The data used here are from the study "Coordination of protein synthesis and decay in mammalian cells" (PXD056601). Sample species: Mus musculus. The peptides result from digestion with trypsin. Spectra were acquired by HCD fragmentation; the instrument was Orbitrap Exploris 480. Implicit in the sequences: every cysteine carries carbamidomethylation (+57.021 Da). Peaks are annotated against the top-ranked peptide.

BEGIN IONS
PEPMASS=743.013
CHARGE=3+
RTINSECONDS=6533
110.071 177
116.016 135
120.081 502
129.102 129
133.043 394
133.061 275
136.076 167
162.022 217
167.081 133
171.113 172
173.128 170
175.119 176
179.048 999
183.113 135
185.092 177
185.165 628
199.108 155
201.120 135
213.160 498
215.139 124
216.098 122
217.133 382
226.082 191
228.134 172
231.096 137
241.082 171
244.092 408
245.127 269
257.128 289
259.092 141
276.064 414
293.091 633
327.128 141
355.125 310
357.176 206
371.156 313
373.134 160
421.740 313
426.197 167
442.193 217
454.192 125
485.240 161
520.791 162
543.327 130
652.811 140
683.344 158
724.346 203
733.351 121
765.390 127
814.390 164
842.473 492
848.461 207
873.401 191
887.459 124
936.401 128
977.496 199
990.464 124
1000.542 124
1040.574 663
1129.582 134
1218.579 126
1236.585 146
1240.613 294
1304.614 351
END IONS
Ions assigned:
- imm H, 110.071
- imm C(cam), 133.043
- y1+, 179.048
- a2+, 231.096
- b2-H2O+, 241.082
- b2+, 259.092
- y2-NH3+, 276.064
- y2+, 293.091
- b3-H2O+, 355.125
- internal LDQ, 357.176
- b3+, 373.134
- b4-H2O+, 454.192
- b13-H2O++, 724.346
- b13++, 733.351
- b9-H2O+, 990.464
- b11-H2O+, 1218.579
- b11+, 1236.585
Possible sequences:
  EENVGLHQTLDQTLNELNC (90%)
Modified residues: only the fixed ones | Theoretical neutral mass: 2226.0223 Da | Explained intensity: 30% | Bond coverage: 6 of 18 | Taxon: Mus musculus | Measured neutral mass: 2226.017 Da | Order taken from the database: V4-D11, Q12-T13, L14-L17